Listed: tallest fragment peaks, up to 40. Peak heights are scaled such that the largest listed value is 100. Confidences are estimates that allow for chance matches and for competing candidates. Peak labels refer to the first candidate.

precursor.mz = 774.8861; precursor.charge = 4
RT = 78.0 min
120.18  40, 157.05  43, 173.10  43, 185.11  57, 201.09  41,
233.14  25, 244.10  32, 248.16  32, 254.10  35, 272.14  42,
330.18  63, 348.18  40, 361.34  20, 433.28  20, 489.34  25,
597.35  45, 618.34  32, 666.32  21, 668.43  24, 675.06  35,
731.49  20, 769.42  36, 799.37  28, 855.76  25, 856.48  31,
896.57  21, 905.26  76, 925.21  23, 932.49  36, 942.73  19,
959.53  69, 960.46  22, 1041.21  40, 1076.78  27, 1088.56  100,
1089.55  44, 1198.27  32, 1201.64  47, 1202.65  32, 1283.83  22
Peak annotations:
244.10  y2+
597.35  y5+
668.43  y6+
769.42  y7+
932.49  y8+
896.57  y15++
925.21  y16++
1041.21  y18++
1076.78  y19++
1198.27  y21++
855.76  y23+++
942.73  y25+++
185.11  b2+
272.14  b3+
254.10  b3-H2O+
157.05  a2+
120.18  imm(F)
Proposed sequence: LASLFGLDQATMGHGNEFFQYTAPKQPK (confidence 99%)
Formula: C141H210N36O41S; Error: -0.7 ppm; Explained intensity: 39%; Bonds covered: 13 of 27; Precursor neutral mass: 3095.515 Da

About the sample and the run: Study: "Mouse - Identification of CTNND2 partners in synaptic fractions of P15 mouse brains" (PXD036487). Origin (species): Mus musculus. Sample details: strain: Swiss; material: brain synaptic membrane fraction; time: postnatal day 15. Proteins were digested with trypsin. Instrument: Orbitrap Fusion; fragmentation: HCD. Fragment masses are of low resolution, good to about 0.5 m/z.